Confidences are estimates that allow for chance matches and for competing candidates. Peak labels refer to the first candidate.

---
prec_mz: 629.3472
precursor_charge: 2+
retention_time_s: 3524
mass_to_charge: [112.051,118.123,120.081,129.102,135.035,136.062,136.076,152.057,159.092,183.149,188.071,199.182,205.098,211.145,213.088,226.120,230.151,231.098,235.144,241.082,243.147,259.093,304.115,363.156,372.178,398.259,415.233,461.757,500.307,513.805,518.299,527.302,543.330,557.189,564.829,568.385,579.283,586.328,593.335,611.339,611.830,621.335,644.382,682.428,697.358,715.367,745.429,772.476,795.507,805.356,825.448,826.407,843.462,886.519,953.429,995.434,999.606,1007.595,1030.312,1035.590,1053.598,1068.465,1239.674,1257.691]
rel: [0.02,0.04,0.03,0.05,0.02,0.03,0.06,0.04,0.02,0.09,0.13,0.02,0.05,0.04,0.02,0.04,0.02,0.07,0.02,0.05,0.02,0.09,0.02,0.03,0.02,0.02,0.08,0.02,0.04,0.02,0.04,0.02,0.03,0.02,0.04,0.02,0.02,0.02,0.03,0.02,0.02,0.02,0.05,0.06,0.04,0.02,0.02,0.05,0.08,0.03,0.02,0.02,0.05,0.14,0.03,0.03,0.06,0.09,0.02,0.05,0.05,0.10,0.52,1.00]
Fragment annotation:
p 1257.691
y7 886.519
b2 259.093
y3 415.233
a2 231.098
y8 999.606
y5 644.382
b9 1053.598
b7 843.462
b2-H2O 241.082
b9-H2O 1035.590
y6 772.476
y1 205.098
b9-H2O²⁺ 518.299
b6-H2O 697.358
y8²⁺ 500.307
y9²⁺ 564.829
y4 543.330
b6 715.367
Imm-W 159.092
b7-H2O 825.448
b9²⁺ 527.302
b8-H2O²⁺ 461.757
b3 372.178
ID: EELNKTKPIW (confidence 0.99)
Monoisotopic mass: 1256.6765 Da | Precursor error: +2.7 ppm | Bonds covered: 8 of 9 | Order not shown by the fragments: P8-I9

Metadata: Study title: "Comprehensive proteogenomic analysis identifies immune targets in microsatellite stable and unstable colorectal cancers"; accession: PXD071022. The sample was sourced from Homo sapiens. Recorded for this sample: material: primary tumor tissue (rectum); clinical group: rectum adenocarcinoma; extract: HLA class I peptides (W6/32 immunoprecipitation). The peptides were measured without protease digestion. What were the spectra measured on? Orbitrap Ascend.